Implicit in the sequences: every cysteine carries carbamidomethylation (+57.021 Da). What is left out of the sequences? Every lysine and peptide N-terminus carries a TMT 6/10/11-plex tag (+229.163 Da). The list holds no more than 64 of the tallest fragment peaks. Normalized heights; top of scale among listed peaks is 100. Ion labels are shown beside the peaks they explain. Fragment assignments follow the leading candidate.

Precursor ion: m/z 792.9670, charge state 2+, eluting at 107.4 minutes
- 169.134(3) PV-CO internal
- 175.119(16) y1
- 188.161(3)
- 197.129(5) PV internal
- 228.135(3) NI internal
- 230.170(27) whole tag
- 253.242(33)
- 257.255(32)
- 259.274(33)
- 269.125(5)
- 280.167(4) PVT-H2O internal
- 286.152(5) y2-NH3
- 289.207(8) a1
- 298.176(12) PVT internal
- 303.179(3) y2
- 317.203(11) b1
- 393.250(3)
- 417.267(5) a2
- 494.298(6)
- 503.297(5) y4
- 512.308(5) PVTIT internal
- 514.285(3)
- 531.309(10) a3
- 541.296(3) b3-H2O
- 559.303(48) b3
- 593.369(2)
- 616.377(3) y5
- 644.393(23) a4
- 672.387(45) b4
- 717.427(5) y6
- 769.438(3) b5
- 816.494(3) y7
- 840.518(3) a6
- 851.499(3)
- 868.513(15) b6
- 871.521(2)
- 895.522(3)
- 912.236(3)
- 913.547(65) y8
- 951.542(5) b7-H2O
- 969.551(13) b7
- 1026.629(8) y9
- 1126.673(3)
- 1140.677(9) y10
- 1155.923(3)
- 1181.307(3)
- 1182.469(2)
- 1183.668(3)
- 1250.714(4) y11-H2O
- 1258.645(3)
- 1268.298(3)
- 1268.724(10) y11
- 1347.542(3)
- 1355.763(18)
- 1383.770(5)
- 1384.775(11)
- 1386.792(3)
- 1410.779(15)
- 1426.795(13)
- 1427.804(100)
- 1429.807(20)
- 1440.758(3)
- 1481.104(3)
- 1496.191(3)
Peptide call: SQNIPVTITVQR
Confidence: 0.99
Modifications: only the fixed ones
Molecular formula: C66[13C]4H122N19[15N]O21
Calculated monoisotopic mass: 1583.9198 Da
Precursor mass error: -0.2 ppm
Explained intensity: 53%
Bond coverage: 10 of 11
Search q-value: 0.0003
Protein match: Protocadherin Fat 4 (MGAL_10B068602, A0A8B6FW24)
Protein positions: 776-787
Taxon: Mytilus galloprovincialis
Observed mass: 1583.919 Da

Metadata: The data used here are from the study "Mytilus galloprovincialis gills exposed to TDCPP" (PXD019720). The specimen is from Mytilus galloprovincialis. The sample: run type: fraction series; material: gills; mixed conditions: control, solvent control (acetone) and TDCPP 10 µg/L at 7 and 28 days; extract: high pH reversed-phase peptide fraction; fraction: fraction 6. Proteolysis: trypsin. Measurements were performed with LTQ Orbitrap Elite as the instrument.